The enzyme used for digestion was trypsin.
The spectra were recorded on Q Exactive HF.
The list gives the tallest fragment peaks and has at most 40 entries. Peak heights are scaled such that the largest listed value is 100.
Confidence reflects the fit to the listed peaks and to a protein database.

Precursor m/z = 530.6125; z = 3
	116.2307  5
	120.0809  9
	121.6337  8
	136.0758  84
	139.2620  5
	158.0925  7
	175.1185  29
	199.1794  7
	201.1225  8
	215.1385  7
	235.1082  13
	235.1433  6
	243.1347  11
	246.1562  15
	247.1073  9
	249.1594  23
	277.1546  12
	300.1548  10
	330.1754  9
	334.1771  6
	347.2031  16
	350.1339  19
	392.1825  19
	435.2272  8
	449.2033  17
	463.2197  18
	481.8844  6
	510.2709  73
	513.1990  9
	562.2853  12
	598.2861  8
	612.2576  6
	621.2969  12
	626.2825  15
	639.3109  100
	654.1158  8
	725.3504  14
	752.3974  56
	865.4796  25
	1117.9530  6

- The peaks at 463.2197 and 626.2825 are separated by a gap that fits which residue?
  Delta = 163.0628; match: tyrosine (Y) (residue mass 163.0633).

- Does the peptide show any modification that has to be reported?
  No, there is none to report.

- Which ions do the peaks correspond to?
  y1 at 175.1185, y2 at 246.1562, y3 at 347.2031, y4 at 510.2709, y5 at 639.3109, y6 at 752.3974, y7 at 865.4796, b2 at 277.1546, b3 at 392.1825, b4 at 463.2197, b5 at 626.2825, b6 at 725.3504, y1-NH3 at 158.0925, y3-NH3 at 330.1754, y5-H2O at 621.2969, a2 at 249.1594, a4 at 435.2272, a5 at 598.2861, int LE-CO at 215.1385, int AY at 235.1082, int LE at 243.1347, int LDA at 300.1548, int AYV at 334.1771, int DAY at 350.1339, int DAYV at 449.2033, immonium Y at 136.0758

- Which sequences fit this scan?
  YLDAYVLLEYTAR
Match confidence: 99%

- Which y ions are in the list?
  y1, y2, y3, y4, y5, y6 and y7.